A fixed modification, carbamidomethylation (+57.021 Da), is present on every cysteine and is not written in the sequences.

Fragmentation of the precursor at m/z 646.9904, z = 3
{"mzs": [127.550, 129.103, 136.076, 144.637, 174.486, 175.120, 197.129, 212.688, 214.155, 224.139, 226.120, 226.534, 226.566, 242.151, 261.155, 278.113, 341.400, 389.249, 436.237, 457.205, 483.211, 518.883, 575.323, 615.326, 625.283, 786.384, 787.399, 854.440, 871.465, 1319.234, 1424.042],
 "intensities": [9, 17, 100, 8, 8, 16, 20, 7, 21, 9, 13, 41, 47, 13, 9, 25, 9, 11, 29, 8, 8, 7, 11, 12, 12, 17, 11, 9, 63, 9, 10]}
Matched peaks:
129.10,y1-H2O
136.08,imm Y
214.16,a2
224.14,b2-H2O
226.12,internal PQ
242.15,b2
261.16,y2
278.11,internal YN
389.25,y3
436.24,y8²⁺
575.32,y5
615.33,b5-NH3
786.38,b7-H2O
854.44,y8-NH3
871.47,y8
Assignment: QLYNIGDYTPQAADKNK
Posterior probability: 0.90
Alternative assignments: nothing close
Mods: none
Calculated monoisotopic mass: 1937.9483 Da
Precursor error: +0.5 ppm
Share of listed intensity explained: 61%
Cleavages seen: 5 of 16
Protein match: tripeptidyl-peptidase II (FOMPIDRAFT_1023152, S8FJT9)
Stretches of unproven order: Q1-L2, Y3-T9, P10-A12, A13-D14, N16-K17

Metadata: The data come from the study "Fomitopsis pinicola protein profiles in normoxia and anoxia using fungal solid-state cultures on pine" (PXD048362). The sample analysed here came from Fomitopsis pinicola. For digestion, trypsin was used. The peptides were measured on Orbitrap Exploris 480.